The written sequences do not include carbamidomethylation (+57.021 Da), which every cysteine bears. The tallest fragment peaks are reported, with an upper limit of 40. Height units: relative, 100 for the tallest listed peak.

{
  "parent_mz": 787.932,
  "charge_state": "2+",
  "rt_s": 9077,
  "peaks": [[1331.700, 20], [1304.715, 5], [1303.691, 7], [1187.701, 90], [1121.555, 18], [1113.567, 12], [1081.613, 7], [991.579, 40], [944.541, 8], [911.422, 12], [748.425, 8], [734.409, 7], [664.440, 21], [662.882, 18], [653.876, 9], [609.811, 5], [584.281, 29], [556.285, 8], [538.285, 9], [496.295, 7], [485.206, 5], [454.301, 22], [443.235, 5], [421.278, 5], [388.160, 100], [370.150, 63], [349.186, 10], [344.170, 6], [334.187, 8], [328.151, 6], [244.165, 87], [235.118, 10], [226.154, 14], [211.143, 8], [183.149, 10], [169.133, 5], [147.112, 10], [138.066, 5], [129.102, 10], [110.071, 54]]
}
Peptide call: SYHPVPTEPLPIPK
Estimated probability: 0.99
Lower-ranked matches: none in contention
PTMs: none
Calculated monoisotopic mass: 1573.8504 Da
Matched intensity: 89%
Bonds covered: 8 of 13
Organism: Homo sapiens
Assigned peaks:
110.071 H immonium
129.102 y_1-H2O
147.112 y_1
183.149 int(PL-CO)
211.143 int(PL)
226.154 y_2-H2O
235.118 int(HP)
244.165 y_2
328.151 int(PTE)
334.187 int(HPV)
370.150 b_3-H2O
388.160 b_3
421.278 int(PLPI)
454.301 y_4
496.295 y_9^2+
538.285 int(PTEPL)
556.285 a_5
584.281 b_5
609.811 b_11^2+
653.876 y_12-H2O^2+
662.882 y_12^2+
664.440 y_6
911.422 b_8
991.579 y_9
1121.555 b_10
1187.701 y_11
1331.700 b_12

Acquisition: The sample was obtained from Homo sapiens. The sample: strain: K562; treatment: none (nuclear proteome); extract: nuclear extract, FASP digest; method: label-free, SAX fractionation; fraction: SAX pH 11. The data were collected using HCD fragmentation.